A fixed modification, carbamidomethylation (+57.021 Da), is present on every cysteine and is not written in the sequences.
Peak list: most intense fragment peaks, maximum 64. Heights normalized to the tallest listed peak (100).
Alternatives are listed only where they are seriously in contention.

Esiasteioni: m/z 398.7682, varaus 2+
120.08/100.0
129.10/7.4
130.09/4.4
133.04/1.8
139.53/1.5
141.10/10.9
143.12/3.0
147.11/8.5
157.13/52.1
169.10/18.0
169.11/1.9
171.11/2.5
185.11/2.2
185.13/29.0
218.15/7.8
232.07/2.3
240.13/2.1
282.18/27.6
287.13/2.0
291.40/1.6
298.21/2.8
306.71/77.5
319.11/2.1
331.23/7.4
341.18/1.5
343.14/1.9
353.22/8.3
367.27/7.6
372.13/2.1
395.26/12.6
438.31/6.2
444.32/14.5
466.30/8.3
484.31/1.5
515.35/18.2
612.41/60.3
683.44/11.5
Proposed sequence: IAPALIAK - 99%
Modified residues: none | Mass error: +0.0 ppm | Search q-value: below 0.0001 | Protein match: Enolase (enol-1, Q27527) | Location: 73-80 | Protein's organism: Caenorhabditis elegans | Observed mass: 795.522 Da | Stretches of unproven order: none
Ions assigned:
120.08/100.0 [none]
129.10/7.4 [y_1-H2O]
130.09/4.4 [y_1-NH3]
133.04/1.8 [none]
139.53/1.5 [none]
141.10/10.9 [int(AP-CO)]
143.12/3.0 [none]
147.11/8.5 [y_1]
157.13/52.1 [a_2]
169.10/18.0 [int(AP)]
169.11/1.9 [none]
171.11/2.5 [none]
185.11/2.2 [none]
185.13/29.0 [b_2]
218.15/7.8 [y_2]
232.07/2.3 [none]
240.13/2.1 [int(APA)]
282.18/27.6 [b_3]
287.13/2.0 [none]
291.40/1.6 [none]
298.21/2.8 [int(ALI)]
306.71/77.5 [y_6²⁺]
319.11/2.1 [none]
331.23/7.4 [y_3]
341.18/1.5 [none]
343.14/1.9 [none]
353.22/8.3 [b_4]
367.27/7.6 [none]
372.13/2.1 [none]
395.26/12.6 [int(PALI)]
438.31/6.2 [a_5]
444.32/14.5 [y_4]
466.30/8.3 [b_5]
484.31/1.5 [none]
515.35/18.2 [y_5]
612.41/60.3 [y_6]
683.44/11.5 [y_7]

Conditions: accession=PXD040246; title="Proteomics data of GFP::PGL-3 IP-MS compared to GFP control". Origin (species): Caenorhabditis elegans. Recorded for this sample: material: embryos; treatment: heat stress (26 °C); extract: GFP-Trap immunoprecipitation. Peptides were produced with trypsin as the protease. The instrument was Orbitrap Exploris 480, and the fragmentation method was HCD.